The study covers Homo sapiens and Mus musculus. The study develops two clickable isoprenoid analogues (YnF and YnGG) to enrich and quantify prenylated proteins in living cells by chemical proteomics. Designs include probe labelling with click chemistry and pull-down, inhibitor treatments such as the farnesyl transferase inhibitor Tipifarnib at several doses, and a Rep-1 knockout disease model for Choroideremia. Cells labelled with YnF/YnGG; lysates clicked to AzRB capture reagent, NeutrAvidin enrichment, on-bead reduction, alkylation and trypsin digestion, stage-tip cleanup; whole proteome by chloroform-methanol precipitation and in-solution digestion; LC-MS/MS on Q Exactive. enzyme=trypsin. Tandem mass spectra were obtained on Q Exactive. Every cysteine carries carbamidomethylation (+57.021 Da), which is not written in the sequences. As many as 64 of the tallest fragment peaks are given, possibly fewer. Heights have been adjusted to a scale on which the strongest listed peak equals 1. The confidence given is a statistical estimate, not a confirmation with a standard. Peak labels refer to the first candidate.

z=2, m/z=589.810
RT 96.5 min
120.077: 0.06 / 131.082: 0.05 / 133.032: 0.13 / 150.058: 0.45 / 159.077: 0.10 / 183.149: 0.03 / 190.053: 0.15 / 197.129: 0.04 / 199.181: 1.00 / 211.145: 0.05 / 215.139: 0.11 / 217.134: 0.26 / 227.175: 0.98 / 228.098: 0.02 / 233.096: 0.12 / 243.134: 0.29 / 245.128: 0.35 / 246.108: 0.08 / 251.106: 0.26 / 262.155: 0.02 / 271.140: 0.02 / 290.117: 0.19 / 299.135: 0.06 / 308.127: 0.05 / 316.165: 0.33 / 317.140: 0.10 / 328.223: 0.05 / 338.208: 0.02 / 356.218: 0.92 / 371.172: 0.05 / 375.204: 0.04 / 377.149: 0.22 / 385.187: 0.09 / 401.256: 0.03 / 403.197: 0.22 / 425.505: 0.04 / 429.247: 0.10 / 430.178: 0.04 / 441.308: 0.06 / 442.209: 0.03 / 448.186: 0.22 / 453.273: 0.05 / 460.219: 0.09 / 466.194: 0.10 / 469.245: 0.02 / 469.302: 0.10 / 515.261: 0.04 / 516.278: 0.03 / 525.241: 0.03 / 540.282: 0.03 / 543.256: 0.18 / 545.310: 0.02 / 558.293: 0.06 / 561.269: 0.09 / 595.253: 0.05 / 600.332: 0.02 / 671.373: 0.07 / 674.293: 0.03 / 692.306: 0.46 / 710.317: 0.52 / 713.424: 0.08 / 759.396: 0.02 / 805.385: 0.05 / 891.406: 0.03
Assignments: [(150.058, "y1 +M"), (251.106, "y2 +T"), (308.127, "y3 +G"), (466.194, "y5 +AS"), (710.317, "y7 +PF"), (227.175, "b2 +IL"), (356.218, "b3 +E"), (469.302, "b4 +L"), (713.424, "b6 +PF"), (233.096, "y2-H2O"), (290.117, "y3-H2O"), (377.149, "y4-H2O"), (448.186, "y5-H2O"), (595.253, "y6-H2O"), (692.306, "y7-H2O"), (805.385, "y8-H2O"), (338.208, "b3-H2O"), (199.181, "a2"), (328.223, "a3"), (441.308, "a4"), (131.082, "internal-AS-CO"), (159.077, "internal-AS"), (183.149, "internal-LP-CO"), (211.145, "internal-LP"), (215.139, "internal-LE-CO"), (217.134, "internal-PF-CO"), (228.098, "internal-SGT-H2O"), (243.134, "internal-LE"), (245.128, "internal-PF"), (246.108, "internal-SGT"), (316.165, "internal-PFA"), (403.197, "internal-PFAS"), (429.247, "internal-LPFA"), (453.273, "internal-LELP"), (460.219, "internal-PFASG"), (561.269, "internal-PFASGT")]
Match: ILELPFASGTM [99%]
Elemental formula: C54H87N11O16S | Calculated mass: 1177.6053 Da | Cleavages seen: 7 of 10 | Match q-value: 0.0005 | Protein match: Ovalbumin (SERPINB14, P01012) | Residues: 230-240 | Protein's organism: Gallus gallus | Peptide ends: one end was not made by the enzyme | Residues whose order the peaks leave open: P5-F6, A7-S8